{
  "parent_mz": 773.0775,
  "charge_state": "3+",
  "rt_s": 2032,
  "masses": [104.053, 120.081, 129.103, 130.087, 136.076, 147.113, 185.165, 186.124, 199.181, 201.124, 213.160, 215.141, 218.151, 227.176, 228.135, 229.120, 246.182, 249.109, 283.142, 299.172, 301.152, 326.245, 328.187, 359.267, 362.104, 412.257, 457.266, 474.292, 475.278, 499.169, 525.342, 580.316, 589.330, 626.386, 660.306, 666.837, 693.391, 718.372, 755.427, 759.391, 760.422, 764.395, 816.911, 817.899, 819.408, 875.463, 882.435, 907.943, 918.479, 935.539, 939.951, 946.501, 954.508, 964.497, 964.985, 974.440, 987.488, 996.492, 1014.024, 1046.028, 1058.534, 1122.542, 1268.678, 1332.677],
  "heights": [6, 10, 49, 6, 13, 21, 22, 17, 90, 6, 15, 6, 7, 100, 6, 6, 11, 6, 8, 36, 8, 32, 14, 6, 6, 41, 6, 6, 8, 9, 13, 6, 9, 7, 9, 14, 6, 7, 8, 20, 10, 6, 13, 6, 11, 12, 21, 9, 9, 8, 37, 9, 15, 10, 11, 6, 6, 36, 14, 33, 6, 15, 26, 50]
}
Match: LIVLDMDGKPIGM[Oxidation]VTEDDIVK
Conf.: very strong
Chemical formula: C101H173N23O34S2; Intensity explained: 73%; Cleavages seen: 16 of 20; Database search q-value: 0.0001; Neutral mass: 2316.211 Da
Matched peaks:
104.053,imm(M)
129.103,y1-18
130.087,y1-17
147.113,y1
185.165,int IV-28
186.124,int GK
199.181,a2
201.124,int VT
213.160,int IV
227.176,b2
229.120,int LD
246.182,y2
301.152,int DGK
326.245,b3
328.187,int VLD
359.267,y3
362.104,int DMD
457.266,y4-17
474.292,y4
589.330,y5
666.837,y12^2
718.372,y6
759.391,y14^2
816.911,y15^2
819.408,y7
882.435,y16^2
907.943,y17-64^2
918.479,y8
939.951,y17^2
964.497,y18-64^2
987.488,y18-18^2
996.492,y18^2
1014.024,y19-64^2
1046.028,y19^2
1058.534,y10-64
1122.542,y10
1268.678,y12-64
1332.677,y12

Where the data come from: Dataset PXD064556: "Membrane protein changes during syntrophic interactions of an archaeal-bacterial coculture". Species listed for the study: Nitratidesulfovibrio vulgaris str. Hildenborough and Methanococcus maripaludis S2. Sample conditions: treatment: monoculture; material: whole cells; medium: CCMA medium, anaerobic, 37 °C; time: stationary phase. The proteins underwent trypsin digestion. Instrument and fragmentation method: Orbitrap Exploris 480, HCD.